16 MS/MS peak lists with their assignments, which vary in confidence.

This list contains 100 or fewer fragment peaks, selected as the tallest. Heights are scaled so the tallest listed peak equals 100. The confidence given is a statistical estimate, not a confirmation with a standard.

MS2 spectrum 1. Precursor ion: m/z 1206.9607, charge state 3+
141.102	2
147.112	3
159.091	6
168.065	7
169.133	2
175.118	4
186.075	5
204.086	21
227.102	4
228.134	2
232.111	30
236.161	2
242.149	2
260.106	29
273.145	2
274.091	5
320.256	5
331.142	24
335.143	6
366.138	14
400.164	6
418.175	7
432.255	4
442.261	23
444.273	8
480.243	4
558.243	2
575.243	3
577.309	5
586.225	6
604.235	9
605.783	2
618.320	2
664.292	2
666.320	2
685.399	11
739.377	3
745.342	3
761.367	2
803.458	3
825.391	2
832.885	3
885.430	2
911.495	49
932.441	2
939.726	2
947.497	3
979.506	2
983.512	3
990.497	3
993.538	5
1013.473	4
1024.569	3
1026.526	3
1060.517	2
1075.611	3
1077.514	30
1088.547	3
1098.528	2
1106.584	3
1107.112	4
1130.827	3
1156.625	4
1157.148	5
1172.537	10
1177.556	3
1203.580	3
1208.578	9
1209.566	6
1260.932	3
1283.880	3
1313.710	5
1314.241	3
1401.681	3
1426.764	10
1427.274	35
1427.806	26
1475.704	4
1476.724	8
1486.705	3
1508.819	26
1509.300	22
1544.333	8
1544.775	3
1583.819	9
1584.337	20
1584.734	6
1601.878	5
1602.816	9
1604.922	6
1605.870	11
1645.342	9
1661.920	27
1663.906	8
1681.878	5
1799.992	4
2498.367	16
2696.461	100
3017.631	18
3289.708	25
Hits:
  C[+57.0215]VASNAYGVAQSVVN[+0.9840]LSVHGPPTVSVLPEGPVWVK - weak
What each peak is: 147.11 y1, 159.09 imm W, 228.13 int. GVA, 232.11 a2, 260.11 b2, 331.14 b3, 400.16 b4-H2O, 418.18 b4, 432.26 y3, 480.24 int. PEGPV, 586.23 b6-NH3, 666.32 int. PEGPVW, 685.40 y6, 911.50 y8, 1024.57 y9, 1107.11 y21^2, 1156.63 y22^2, 1313.71 y25^2, 1427.27 y28^2, 1508.82 y29^2, 1544.33 y30^2, 1544.78 b31^2, 1604.92 y15, 1661.92 y16, 2498.37 y24

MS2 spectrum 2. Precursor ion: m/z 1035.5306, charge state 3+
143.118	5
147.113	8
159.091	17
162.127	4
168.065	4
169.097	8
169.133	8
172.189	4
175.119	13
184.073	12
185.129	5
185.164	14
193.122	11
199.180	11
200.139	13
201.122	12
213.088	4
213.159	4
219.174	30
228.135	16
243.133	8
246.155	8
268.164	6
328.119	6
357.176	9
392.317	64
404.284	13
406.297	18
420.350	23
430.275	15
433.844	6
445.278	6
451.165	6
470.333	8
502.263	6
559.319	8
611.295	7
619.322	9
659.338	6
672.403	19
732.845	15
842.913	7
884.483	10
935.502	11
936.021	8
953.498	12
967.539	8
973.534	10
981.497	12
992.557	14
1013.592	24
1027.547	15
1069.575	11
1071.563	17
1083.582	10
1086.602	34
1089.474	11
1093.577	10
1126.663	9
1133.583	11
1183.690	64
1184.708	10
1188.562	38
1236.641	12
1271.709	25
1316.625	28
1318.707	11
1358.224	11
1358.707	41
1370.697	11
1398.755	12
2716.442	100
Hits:
  RLEGSDGGWMVQ[+0.9840]FLEQSGLDLLLEALAR - very weak
  RLEGSDGGWMVQFLEQ[+0.9840]SGLDLLLEALAR - very weak
  RLEGSDGGWMVQFLEQSGLDLLLEALAR with an M+1 precursor - very weak
A deamidated peptide is hard to tell from a heavier isotope of the unmodified one.
What each peak is (best match): 159.09 imm W, 175.12 y1, 246.16 y2, 430.28 y4, 559.32 y5, 672.40 y6, 1013.59 y9, 1089.47 b10, 1126.66 y10, 1183.69 y11

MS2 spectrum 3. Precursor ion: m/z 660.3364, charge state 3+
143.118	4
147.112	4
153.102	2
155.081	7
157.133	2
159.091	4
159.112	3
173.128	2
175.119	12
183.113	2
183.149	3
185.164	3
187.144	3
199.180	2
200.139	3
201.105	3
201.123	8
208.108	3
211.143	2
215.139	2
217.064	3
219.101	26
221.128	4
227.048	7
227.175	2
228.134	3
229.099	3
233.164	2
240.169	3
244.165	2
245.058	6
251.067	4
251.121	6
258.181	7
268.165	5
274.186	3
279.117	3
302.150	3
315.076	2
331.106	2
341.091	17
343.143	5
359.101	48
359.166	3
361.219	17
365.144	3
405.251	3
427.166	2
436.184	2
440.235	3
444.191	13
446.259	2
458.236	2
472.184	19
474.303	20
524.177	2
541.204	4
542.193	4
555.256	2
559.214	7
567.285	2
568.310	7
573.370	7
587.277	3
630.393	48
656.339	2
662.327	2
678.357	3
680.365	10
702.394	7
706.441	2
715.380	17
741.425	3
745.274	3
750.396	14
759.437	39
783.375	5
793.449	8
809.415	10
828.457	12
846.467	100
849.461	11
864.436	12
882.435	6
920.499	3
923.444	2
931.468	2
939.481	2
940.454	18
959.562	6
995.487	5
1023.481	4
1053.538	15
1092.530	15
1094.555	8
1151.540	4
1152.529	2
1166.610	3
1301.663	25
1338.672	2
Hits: none found

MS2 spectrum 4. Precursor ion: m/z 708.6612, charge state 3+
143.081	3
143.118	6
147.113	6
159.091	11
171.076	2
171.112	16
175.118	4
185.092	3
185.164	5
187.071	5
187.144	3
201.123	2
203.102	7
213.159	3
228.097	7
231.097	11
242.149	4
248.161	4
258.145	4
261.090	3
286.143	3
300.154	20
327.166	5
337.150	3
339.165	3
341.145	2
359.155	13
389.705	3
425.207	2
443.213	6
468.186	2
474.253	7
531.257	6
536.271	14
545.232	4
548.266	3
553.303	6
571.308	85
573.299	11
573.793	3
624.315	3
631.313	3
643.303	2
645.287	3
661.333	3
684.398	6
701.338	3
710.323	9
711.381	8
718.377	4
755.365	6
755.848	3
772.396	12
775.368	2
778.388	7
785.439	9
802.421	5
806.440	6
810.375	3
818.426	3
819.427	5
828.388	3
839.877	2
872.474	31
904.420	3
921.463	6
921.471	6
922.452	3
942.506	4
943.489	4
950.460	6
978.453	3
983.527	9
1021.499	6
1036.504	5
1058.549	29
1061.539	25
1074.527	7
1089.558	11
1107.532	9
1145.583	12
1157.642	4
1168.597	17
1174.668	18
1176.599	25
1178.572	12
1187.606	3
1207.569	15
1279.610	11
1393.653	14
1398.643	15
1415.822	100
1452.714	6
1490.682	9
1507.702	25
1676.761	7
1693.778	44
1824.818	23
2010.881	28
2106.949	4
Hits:
  LGEMWNNTAADDK[+14.0157]QPYEK - strong
What each peak is: 143.12 a2, 147.11 y1, 159.09 imm W, 171.11 b2, 258.15 y2-H2O, 300.15 b3, 359.16 int. TAAD, 536.27 y4, 806.44 y6, 921.47 y7, 1107.53 y9, 1178.57 y10, 1279.61 y11, 1393.65 y12, 1490.68 y13-NH3, 1507.70 y13, 1676.76 y14-NH3, 1693.78 y14, 1824.82 y15, 2010.88 y17

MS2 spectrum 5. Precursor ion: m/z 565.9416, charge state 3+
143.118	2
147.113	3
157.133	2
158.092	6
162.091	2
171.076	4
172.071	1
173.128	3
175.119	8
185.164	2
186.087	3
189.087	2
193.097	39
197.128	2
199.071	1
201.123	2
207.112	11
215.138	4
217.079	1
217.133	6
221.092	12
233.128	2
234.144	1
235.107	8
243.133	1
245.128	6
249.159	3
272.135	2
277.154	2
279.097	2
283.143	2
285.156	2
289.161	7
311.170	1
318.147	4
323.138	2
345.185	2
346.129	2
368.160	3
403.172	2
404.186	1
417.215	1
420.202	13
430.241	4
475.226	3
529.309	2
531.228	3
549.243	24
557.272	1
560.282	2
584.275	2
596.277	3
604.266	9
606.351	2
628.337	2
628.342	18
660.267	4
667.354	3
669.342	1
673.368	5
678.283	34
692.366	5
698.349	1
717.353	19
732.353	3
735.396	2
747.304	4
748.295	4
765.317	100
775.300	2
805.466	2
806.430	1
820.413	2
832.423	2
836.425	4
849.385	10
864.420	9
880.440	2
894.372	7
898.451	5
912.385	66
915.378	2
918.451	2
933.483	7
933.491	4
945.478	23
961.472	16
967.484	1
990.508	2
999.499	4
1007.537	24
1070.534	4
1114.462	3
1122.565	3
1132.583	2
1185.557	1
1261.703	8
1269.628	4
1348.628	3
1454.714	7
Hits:
  YALYDATYETK[+14.0157]ESK - very weak
  YALYDATYETKE[+14.0157]SK - very weak
These differ only in where the modification sits.
What each peak is (best match): 147.11 y1, 207.11 a2, 234.14 y2, 235.11 b2, 584.28 y10-H2O^2, 606.35 y5, 880.44 y7-H2O, 898.45 y7, 999.50 y8, 1070.53 y9, 1185.56 y10, 1348.63 y11

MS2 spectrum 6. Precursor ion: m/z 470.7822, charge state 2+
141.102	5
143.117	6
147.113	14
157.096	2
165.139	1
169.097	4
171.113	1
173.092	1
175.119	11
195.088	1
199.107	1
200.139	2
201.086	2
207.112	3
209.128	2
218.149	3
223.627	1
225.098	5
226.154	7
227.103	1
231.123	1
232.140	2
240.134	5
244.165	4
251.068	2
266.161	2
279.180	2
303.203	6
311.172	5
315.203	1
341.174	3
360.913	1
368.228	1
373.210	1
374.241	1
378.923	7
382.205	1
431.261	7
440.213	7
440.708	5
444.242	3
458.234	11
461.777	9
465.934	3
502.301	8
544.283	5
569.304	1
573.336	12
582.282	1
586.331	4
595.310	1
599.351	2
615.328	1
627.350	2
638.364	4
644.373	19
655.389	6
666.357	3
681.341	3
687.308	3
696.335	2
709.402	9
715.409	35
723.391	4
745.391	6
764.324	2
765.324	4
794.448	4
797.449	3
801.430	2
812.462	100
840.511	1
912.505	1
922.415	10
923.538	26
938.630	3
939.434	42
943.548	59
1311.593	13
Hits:
  KPAAAAGAK[+27.9949]K - strong
What each peak is: 141.10 int. PA-CO, 147.11 y1, 169.10 int. PA, 209.13 b2-NH3, 226.15 b2, 240.13 int. PAA, 279.18 b3-H2O, 303.20 y2, 311.17 b8-NH3^2, 368.23 b4, 374.24 y3, 382.21 int. PAAAA, 431.26 y4, 461.78 precursor-H2O^2, 502.30 y5, 573.34 y6, 627.35 y7-NH3, 638.36 b8, 644.37 y7, 715.41 y8, 794.45 b9, 812.46 y9

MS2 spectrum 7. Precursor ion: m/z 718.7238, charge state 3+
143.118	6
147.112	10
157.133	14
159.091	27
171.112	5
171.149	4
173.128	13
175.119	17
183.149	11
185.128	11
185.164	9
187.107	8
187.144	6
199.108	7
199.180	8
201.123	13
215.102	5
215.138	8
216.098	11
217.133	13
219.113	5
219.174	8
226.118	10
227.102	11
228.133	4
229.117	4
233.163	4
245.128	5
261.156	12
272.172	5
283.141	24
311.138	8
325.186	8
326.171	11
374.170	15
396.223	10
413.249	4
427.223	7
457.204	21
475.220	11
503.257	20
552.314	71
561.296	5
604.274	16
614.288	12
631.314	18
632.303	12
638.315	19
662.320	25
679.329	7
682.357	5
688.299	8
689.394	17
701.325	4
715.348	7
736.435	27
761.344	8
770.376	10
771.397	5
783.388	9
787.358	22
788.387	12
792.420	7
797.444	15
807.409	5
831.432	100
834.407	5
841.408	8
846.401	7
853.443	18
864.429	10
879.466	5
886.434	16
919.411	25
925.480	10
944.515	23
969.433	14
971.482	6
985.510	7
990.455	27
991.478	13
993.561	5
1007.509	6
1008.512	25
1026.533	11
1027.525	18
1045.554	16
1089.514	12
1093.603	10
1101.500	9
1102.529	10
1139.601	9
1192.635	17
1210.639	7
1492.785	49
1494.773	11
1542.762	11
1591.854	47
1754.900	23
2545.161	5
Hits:
  ALPGQLK[+27.9949]PFETLLSQNQGGK - very weak
What each peak is: 147.11 y1, 157.13 a2, 185.13 b2, 187.11 y2-NH3, 261.16 y3, 283.14 int. PGQ, 374.17 int. PFE, 396.22 int. LPGQ, 475.22 int. PFET, 503.26 y5, 552.31 int. PGQLK[+27.9949], 614.29 y6-NH3, 631.31 y6, 701.33 y7-NH3, 736.44 b7, 831.43 y8, 944.52 y9, 985.51 y18^2, 1045.55 y10, 1192.64 b11-H2O, 1210.64 b11

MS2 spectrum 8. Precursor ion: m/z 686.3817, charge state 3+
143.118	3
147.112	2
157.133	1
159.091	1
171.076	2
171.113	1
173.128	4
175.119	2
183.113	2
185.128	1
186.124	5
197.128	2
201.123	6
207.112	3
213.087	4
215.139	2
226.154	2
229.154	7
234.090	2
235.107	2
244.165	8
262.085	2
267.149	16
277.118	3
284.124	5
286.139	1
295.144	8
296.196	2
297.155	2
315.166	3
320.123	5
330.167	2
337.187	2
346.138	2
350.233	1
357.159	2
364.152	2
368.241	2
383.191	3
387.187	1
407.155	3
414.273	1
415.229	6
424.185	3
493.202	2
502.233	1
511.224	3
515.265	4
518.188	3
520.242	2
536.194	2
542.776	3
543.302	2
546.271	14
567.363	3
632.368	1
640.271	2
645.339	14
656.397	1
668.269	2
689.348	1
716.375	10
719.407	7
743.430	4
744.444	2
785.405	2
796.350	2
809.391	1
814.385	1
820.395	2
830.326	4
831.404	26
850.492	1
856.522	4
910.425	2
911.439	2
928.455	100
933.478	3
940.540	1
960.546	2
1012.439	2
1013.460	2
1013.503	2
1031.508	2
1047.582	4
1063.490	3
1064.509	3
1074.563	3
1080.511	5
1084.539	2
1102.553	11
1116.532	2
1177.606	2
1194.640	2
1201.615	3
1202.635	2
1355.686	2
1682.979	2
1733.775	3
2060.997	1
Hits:
  C[+57.0215]TLAEK[+14.0157]LGGSAVISLEGKPL - very weak
  C[+57.0215]TLAE[+14.0157]KLGGSAVISLEGKPL - very weak
These differ only in where the modification sits.
What each peak is (best match): 229.15 y2, 234.09 a2, 262.09 b2, 357.16 b3-H2O, 414.27 y4, 542.78 b11-H2O^2, 656.40 y6, 743.43 y7, 856.52 y8, 940.54 y19-NH3^2, 1013.50 b10-H2O, 1031.51 b10, 1074.56 a11, 1084.54 b11-H2O, 1102.55 b11, 1201.62 b12, 1682.98 y17

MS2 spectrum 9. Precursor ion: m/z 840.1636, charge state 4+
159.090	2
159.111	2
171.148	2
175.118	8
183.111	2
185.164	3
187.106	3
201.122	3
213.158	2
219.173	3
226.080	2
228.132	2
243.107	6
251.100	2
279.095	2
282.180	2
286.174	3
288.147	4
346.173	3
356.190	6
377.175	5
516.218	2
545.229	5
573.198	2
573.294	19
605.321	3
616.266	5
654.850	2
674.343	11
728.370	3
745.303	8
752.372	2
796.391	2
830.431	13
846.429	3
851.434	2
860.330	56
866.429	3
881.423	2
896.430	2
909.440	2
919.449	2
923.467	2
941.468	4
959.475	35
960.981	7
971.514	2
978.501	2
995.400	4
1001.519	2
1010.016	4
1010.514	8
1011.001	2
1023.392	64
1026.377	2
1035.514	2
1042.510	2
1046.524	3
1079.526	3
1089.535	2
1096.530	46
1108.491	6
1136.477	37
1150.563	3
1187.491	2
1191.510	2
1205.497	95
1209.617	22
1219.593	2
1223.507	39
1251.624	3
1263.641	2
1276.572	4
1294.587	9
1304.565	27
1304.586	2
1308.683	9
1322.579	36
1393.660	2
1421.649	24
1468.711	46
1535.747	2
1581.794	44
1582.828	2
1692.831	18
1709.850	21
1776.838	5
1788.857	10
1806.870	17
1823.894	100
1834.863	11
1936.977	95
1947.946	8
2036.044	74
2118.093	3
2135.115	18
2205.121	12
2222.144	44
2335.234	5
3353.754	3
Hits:
  RMPC[+57.0215]AEDYLSVVLNQLC[+57.0215]VLHEK[+27.9949]TPVSDR - strong
What each peak is: 159.11 int. SV-CO, 175.12 y1, 183.11 int. LS-H2O, 185.16 int. VL-CO, 187.11 int. SV, 201.12 int. LS, 213.16 int. VL, 228.13 int. LN, 243.11 int. NQ, 251.10 int. DY-CO, 279.10 int. DY, 286.17 int. SVV, 288.15 b2, 356.19 int. LNQ, 377.18 y3, 516.22 int. NQLC[+57.0215], 545.23 b4, 573.20 int. PC[+57.0215]AED, 573.29 y5, 616.27 b5, 654.85 y11^2, 674.34 y6, 745.30 b6, 830.43 y7, 846.43 y14-H2O^2, 860.33 b7, 941.47 y8-H2O, 959.48 y8, 995.40 a8, 1010.02 y17-NH3^2, 1010.51 y17-NH3^2 13C, 1023.39 b8, 1096.53 y9, 1108.49 a9, 1136.48 b9, 1205.50 b10-H2O, 1209.62 y10, 1223.51 b10, 1294.59 a11, 1304.57 b11-H2O, 1308.68 y11, 1322.58 b11, 1393.66 a12, 1421.65 b12, 1468.71 y12, 1535.75 y26^2, 1581.79 y13, 1692.83 y14-NH3, 1709.85 y14, 1776.84 b15, 1806.87 y15-NH3, 1823.89 y15, 1936.98 y16, 2036.04 y17, 2118.09 y18-NH3, 2135.12 y18, 2205.12 y19-NH3, 2222.14 y19, 2335.23 y20

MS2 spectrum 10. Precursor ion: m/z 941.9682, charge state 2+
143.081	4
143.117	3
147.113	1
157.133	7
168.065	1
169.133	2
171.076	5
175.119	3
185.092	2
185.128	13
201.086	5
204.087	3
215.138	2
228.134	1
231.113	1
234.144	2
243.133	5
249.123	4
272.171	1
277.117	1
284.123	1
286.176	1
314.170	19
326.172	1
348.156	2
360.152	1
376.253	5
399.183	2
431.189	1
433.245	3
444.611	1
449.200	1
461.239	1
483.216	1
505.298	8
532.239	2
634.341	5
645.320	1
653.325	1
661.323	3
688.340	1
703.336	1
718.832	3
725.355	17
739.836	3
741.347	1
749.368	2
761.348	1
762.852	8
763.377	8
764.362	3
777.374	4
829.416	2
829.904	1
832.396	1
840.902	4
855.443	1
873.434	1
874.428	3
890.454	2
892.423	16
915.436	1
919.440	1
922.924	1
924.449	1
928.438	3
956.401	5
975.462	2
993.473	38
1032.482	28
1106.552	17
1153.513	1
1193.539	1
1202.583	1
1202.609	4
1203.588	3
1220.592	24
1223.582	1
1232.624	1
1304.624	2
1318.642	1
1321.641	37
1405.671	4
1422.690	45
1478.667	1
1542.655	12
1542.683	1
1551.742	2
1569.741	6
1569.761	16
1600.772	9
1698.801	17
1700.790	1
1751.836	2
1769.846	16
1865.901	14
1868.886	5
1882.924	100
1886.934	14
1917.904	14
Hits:
  IAEFTTNLTEEEEK[+14.0157]SK - strong
What each peak is: 147.11 y1, 157.13 a2, 185.13 b2, 201.09 int. AE, 215.14 int. LT, 228.13 int. NL, 231.11 int. FT-H2O, 234.14 y2, 249.12 int. FT, 277.12 int. EF, 286.18 a3, 314.17 b3, 348.16 int. AEF, 376.25 y3, 433.25 a4, 449.20 int. AEFT, 461.24 b4, 505.30 y4, 634.34 y5, 645.32 b6-H2O, 661.32 y11^2, 703.34 y12-NH3^2, 763.38 y6, 777.37 b7, 840.90 y14-H2O^2, 873.43 b8-NH3, 890.45 b8, 892.42 y7, 975.46 y8-H2O, 993.47 y8, 1106.55 y9, 1202.58 y10-H2O, 1220.59 y10, 1304.62 y11-NH3, 1321.64 y11, 1405.67 y12-NH3, 1422.69 y12, 1551.74 y13-H2O, 1569.76 y13, 1698.80 y14, 1751.84 y15-H2O, 1769.85 y15, 1882.92 precursor

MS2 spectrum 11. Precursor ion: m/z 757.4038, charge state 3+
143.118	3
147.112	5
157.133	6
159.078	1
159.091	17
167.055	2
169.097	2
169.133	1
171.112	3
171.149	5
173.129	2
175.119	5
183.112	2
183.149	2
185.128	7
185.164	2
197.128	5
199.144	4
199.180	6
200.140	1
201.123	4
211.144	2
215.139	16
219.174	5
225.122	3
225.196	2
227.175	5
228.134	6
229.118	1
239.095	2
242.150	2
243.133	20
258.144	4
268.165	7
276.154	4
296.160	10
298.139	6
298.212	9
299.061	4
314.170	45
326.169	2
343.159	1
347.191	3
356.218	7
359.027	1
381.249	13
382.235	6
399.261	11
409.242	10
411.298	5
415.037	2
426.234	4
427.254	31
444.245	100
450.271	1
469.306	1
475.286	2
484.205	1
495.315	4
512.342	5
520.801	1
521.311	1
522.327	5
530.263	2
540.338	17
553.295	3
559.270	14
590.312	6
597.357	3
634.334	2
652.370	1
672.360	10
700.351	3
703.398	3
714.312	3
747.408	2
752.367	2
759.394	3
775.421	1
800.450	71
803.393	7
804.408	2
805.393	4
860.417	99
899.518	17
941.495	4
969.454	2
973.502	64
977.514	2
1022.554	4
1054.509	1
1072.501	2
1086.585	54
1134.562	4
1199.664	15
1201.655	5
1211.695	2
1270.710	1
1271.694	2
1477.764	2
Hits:
  VVSLN[+0.9840]GELGDSWIVPLDNLTK - strong
What each peak is: 147.11 y1, 159.09 imm W, 171.15 a2, 199.14 b2, 268.17 b3-H2O, 381.25 b4-H2O, 399.26 b4, 475.29 y4, 553.30 b6-H2O, 590.31 y5, 672.36 a7, 700.35 b7, 703.40 y6, 800.45 y7, 899.52 y8, 1054.51 b11-H2O

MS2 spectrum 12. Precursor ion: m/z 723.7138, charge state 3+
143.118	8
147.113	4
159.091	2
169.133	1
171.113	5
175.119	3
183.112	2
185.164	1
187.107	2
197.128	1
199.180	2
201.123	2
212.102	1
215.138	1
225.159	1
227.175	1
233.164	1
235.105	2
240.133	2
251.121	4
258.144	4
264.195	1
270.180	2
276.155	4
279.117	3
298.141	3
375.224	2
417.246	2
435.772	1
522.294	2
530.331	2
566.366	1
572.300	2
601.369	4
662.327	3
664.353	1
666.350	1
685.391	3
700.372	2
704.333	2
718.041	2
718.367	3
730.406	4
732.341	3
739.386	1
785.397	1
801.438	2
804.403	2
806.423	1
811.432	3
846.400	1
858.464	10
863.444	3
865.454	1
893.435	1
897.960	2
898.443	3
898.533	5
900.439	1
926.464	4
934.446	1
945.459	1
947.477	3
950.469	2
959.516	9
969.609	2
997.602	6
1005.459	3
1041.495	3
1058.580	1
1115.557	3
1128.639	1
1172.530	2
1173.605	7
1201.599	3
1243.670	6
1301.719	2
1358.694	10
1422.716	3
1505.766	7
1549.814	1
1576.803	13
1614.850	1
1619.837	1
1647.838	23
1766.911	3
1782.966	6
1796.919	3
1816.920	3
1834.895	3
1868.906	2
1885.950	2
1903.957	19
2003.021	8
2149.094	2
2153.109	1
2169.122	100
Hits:
  ATK[+14.0157]EQLK[+14.0157]AVMDDFAAFVEK - weak
  ATKE[+14.0157]QLK[+14.0157]AVMDDFAAFVEK - very weak
These differ only in where the modification sits.
What each peak is (best match): 147.11 y1, 258.14 y2-H2O, 276.16 y2, 375.22 y3, 522.29 y4, 572.30 b5, 666.35 y17^3, 685.39 b6, 718.04 precursor-NH3^3, 811.43 y7, 863.44 y15^2, 897.96 b16^2, 898.53 b8, 926.46 y8, 947.48 b17^2, 969.61 a9, 997.60 b9, 1041.50 y9, 1128.64 b10, 1172.53 y10, 1243.67 b11, 1358.69 b12, 1505.77 b13, 1576.80 b14, 1619.84 a15, 1647.84 b15, 2169.12 precursor

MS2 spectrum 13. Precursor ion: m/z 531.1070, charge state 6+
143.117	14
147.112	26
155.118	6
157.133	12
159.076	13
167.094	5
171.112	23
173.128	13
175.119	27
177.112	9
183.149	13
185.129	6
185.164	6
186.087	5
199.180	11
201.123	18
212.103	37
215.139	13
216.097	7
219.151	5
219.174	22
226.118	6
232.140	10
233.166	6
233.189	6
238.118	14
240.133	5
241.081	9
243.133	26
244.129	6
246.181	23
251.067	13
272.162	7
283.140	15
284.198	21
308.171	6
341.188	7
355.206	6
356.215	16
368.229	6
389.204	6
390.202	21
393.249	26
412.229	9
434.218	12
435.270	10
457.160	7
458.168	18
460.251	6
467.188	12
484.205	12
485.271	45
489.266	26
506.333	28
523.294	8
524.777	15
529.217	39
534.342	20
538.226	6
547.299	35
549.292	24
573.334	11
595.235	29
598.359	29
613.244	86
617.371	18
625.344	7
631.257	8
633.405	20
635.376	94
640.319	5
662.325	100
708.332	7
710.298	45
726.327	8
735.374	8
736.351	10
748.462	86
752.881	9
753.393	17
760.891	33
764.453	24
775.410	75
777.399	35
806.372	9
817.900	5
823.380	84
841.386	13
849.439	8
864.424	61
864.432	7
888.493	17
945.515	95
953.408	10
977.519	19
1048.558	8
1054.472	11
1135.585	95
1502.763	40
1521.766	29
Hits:
  KVADALTNAVAHVDDMPNALSALSDLHAH[+57.0215]K - very weak
What each peak is: 147.11 y1, 341.19 y2, 389.20 y6^2, 412.23 y3, 485.27 b5, 489.27 y8^2, 524.78 y9^2, 549.29 y4, 598.36 b6, 760.89 b15^2, 777.40 y6, 817.90 b16-NH3^2, 864.43 y7, 977.52 y8, 1048.56 y9, 1135.59 y10, 1502.76 b15-H2O

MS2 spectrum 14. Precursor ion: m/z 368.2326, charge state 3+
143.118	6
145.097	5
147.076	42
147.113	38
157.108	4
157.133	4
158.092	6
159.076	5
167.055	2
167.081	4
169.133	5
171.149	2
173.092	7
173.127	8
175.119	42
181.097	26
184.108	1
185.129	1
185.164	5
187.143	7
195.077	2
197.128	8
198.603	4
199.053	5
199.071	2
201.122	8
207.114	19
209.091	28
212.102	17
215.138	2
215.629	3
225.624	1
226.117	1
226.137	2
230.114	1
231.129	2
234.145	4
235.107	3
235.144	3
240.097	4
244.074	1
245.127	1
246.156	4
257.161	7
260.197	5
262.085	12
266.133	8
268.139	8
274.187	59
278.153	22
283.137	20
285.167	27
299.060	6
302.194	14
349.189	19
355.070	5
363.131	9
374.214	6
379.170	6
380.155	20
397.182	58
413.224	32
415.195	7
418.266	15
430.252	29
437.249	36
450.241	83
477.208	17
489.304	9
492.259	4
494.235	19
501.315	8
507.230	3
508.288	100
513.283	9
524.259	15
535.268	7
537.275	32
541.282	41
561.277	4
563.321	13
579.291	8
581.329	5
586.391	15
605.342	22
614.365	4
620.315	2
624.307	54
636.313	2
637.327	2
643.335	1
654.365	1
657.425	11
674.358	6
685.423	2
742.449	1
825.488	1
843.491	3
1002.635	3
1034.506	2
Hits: unknown

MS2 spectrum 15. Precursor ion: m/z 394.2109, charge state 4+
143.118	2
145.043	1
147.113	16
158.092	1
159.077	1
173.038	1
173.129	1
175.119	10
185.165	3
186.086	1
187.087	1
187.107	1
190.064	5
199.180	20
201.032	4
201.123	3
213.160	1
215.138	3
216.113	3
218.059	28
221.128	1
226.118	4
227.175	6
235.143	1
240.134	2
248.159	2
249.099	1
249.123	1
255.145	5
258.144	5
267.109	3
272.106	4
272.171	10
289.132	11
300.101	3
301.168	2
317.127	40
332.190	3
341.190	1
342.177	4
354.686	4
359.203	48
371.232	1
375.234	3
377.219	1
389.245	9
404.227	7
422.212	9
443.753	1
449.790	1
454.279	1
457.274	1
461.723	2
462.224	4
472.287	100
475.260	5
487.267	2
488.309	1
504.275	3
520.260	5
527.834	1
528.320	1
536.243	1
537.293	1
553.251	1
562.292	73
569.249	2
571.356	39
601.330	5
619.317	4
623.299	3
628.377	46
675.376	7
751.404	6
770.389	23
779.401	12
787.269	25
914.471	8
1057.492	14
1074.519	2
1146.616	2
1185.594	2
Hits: unidentified

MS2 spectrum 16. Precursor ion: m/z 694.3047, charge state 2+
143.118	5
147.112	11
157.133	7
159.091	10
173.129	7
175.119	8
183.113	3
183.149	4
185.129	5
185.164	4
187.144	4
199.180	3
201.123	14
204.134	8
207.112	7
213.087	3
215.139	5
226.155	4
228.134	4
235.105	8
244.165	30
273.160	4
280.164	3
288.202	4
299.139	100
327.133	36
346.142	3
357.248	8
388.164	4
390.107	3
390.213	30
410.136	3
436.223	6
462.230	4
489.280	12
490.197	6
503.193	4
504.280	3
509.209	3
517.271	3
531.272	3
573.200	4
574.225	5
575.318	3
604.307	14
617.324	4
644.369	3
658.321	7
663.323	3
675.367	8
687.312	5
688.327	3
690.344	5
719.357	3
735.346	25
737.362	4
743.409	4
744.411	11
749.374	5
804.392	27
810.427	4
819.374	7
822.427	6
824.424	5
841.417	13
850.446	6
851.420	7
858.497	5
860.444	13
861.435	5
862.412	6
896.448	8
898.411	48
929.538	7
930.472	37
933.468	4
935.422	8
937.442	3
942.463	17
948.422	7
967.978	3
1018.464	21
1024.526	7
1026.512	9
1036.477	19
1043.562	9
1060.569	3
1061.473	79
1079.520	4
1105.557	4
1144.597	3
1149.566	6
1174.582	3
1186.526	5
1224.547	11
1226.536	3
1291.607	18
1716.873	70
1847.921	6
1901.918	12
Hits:
  YYYYMDVWGK - very strong
What each peak is: 147.11 y1, 159.09 imm W, 204.13 y2, 299.14 a2, 327.13 b2, 346.14 int. MDV, 390.21 y3, 410.14 int. YMD, 489.28 y4, 490.20 b3, 509.21 int. YMDV, 573.20 int. YYMD, 604.31 y5, 735.35 y6, 898.41 y7, 1061.47 y8, 1224.55 y9

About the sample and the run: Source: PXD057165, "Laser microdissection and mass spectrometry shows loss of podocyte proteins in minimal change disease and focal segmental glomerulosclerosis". Organism: Homo sapiens. Experimental condition: material: kidney glomeruli (laser-microdissected, FFPE biopsy); clinical group: membranous nephropathy. Protease used: trypsin. The mass spectrometer was Q Exactive.